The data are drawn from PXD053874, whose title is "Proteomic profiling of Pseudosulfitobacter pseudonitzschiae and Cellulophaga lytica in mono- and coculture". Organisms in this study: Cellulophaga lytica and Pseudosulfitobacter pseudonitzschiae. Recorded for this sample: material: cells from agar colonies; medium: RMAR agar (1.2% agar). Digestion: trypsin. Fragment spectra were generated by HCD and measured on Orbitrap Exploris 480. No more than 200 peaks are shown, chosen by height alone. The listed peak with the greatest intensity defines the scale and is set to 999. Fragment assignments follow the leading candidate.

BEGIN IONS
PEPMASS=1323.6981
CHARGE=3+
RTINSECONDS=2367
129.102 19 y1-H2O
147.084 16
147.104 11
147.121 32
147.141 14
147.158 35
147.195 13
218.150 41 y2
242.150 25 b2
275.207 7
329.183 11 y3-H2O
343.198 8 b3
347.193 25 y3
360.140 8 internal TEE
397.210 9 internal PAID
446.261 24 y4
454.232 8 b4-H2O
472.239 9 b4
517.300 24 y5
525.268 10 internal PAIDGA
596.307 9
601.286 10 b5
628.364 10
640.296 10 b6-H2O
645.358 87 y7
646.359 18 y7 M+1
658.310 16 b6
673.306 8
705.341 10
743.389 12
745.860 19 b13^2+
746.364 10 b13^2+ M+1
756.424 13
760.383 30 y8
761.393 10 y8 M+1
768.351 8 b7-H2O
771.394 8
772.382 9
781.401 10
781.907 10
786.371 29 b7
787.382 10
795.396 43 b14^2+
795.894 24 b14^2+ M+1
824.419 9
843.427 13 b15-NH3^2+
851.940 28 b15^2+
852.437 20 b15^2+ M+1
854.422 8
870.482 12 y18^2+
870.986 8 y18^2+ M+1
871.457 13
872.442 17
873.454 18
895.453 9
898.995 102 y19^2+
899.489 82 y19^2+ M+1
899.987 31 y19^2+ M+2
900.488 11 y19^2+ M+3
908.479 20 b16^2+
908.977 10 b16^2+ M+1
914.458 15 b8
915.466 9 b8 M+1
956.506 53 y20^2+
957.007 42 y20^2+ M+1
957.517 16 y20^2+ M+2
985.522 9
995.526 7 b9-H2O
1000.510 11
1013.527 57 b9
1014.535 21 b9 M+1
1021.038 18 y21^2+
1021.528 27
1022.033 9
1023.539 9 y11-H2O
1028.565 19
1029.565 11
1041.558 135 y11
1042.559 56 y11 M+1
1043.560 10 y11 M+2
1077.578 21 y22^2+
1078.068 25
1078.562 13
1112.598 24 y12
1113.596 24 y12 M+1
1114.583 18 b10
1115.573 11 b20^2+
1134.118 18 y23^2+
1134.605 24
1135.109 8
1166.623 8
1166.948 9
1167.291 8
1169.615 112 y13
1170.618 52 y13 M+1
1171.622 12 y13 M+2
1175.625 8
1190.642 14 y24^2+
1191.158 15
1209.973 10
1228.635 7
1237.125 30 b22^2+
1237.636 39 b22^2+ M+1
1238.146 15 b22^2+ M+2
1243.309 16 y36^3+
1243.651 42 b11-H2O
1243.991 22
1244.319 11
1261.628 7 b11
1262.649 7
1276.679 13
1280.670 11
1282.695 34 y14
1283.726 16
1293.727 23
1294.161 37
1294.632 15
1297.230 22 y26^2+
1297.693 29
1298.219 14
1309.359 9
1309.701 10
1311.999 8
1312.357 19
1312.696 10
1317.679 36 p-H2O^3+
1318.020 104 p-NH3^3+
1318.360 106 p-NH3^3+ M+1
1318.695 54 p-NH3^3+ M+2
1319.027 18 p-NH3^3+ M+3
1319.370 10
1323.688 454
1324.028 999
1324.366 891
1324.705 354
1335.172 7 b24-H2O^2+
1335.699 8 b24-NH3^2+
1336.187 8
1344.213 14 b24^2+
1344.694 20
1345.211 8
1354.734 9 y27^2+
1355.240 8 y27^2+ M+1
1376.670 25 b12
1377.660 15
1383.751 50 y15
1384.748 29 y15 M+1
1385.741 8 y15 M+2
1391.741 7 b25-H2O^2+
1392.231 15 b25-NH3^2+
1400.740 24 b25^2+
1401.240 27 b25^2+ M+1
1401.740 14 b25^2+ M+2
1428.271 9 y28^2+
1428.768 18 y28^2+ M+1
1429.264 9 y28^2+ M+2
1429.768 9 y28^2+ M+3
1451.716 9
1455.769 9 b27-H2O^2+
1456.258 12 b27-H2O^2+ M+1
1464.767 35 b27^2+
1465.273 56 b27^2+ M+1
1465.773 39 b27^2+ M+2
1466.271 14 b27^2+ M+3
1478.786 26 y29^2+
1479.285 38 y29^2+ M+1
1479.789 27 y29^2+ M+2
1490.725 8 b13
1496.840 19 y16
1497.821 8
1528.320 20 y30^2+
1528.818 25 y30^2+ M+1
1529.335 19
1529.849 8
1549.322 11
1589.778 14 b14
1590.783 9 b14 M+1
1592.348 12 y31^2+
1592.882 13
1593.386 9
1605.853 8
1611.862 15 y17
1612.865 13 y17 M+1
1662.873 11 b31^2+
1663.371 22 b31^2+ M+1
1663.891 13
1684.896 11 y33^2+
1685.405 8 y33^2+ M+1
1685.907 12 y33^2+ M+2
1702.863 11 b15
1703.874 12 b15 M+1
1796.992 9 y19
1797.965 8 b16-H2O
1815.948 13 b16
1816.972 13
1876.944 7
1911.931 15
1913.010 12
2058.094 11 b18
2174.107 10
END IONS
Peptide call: LQTEEGQKVTFDNVLLLEN(+0.98)GKDITIGAPAIDGAAVEAK
Chance of being right: 98%
Explained intensity: 44%; Backbone bonds with an ion: 32 of 37; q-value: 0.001; From protein: Large ribosomal subunit protein bL21 (rplU, F0RE87); Position in protein: 25-62; Organism: Cellulophaga lytica; Measured neutral mass: 3968.072 Da; Order not shown by the fragments: L1-Q2, P28-I30, G32-A33, A37-K38